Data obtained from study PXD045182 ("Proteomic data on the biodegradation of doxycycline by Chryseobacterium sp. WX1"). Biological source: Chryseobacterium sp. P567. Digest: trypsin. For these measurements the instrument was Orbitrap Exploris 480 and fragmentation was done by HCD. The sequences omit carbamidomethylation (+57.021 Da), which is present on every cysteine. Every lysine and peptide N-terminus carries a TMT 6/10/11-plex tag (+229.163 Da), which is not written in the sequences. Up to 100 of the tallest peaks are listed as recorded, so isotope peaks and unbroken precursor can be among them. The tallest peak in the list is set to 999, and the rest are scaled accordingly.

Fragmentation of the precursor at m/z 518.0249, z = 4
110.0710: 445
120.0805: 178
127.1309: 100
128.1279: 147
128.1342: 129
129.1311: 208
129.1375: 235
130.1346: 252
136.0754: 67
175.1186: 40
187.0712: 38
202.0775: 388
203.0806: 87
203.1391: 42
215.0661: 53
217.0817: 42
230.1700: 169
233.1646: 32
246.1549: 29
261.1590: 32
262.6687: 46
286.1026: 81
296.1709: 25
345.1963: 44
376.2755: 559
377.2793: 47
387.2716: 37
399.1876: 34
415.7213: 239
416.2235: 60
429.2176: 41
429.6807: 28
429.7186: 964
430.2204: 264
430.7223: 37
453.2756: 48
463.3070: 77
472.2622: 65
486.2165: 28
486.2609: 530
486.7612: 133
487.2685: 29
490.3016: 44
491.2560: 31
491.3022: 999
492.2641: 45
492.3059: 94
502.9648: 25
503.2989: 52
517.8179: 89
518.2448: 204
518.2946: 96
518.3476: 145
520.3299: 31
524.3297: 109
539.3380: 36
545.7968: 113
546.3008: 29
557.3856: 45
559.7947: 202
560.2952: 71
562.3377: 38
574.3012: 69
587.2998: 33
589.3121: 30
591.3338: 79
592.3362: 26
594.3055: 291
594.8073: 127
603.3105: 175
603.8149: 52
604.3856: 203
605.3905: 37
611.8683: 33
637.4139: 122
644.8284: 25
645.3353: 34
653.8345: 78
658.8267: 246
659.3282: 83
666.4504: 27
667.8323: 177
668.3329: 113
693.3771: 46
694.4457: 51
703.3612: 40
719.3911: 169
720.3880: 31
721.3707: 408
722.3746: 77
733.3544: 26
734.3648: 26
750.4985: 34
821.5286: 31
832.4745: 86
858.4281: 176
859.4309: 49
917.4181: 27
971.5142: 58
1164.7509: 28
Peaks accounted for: 376.2755 y1 +K, 491.3022 y2 +D, 246.1549 y2(2+), 604.3856 y3 +I, 574.3012 b3 +QES, 721.3707 b4 +F, 858.4281 b5 +H, 429.7186 b5(2+), 971.5142 b6 +L, 486.2609 b6(2+), 559.7947 b7(2+) +F, 603.3105 b8(2+) +S, 667.8323 b9(2+) +E, 733.3544 b10(2+) +M, 703.3612 b4-H2O, 594.3055 b8-H2O(2+), 658.8267 b9-H2O(2+), 693.3771 a4, 217.0817 internal-ES, 233.1646 internal-LF-CO, 261.1590 internal-LF, 110.0710 imm(H), 120.0805 imm(F), 230.1700 tag ion, 127.1309 reporter ion, 128.1279 reporter ion, 128.1342 reporter ion, 129.1311 reporter ion, 129.1375 reporter ion, 130.1346 reporter ion, 377.2793 y1+i, 430.2204 b5(2+)+i, 430.7223 b5(2+)+2i, 486.7612 b6(2+)+i, 492.3059 y2+i, 560.2952 b7(2+)+i, 594.8073 b8-H2O(2+)+i, 603.8149 b8(2+)+i, 605.3905 y3+i, 659.3282 b9-H2O(2+)+i, 668.3329 b9(2+)+i, 722.3746 b4+i, 859.4309 b5+i
Suggested sequence: QESFHLFSEMIDK (99%)
Molecular formula: C88[13C]8H147N19[15N]2O27S
Calculated monoisotopic mass: 2068.0705 Da
Error: -0.0 ppm
Bonds covered: 10 of 12
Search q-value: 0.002